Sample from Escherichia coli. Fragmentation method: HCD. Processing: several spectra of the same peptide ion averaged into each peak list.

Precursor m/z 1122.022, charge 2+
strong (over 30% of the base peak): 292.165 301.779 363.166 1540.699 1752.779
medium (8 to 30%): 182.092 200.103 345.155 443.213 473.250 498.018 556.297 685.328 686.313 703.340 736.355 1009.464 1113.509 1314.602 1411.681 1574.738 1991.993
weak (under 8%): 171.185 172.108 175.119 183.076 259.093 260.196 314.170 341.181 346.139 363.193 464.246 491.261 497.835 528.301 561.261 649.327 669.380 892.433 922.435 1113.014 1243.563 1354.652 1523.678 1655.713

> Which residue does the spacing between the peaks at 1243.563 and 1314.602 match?
They sit 71.039 apart, and that matches alanine (A) (residue mass 71.037).

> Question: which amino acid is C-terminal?
Arginine (R).

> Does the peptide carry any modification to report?
None to report.

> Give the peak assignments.
175.12 is y1, 464.25 is y4, 649.33 is y6, 736.36 is y7, 922.44 is y8, 1009.46 is y9, 1243.56 is y11, 1314.60 is y12, 1540.70 is y14, 1655.71 is y15, 1752.78 is y16, 200.10 is b2, 363.17 is b3, 491.26 is b4, 703.34 is b6, 561.26 is y5-NH3, 1523.68 is y14-NH3, 182.09 is b2-H2O, 183.08 is b2-NH3, 345.16 is b3-H2O, 346.14 is b3-NH3, 473.25 is b4-H2O, 685.33 is b6-H2O, 686.31 is b6-NH3, 172.11 is a2, 1113.01 is precursor-H2O++, 1113.51 is precursor-NH3++, 292.17 is internal-YK, 341.18 is internal-KPD

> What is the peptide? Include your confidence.
QAYKPDPEASFSWSANTSTR (near certain)

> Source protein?
Uncharacterized protein YjbD (yjbD, P32685), residues 68 to 87.

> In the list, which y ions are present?
y1, y4, y6, y7, y8, y9, y11, y12, y14, y15 and y16.

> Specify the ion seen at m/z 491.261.
Peak m/z 491.261 -> b4: the first 4 residues (QAYK), charge 1+.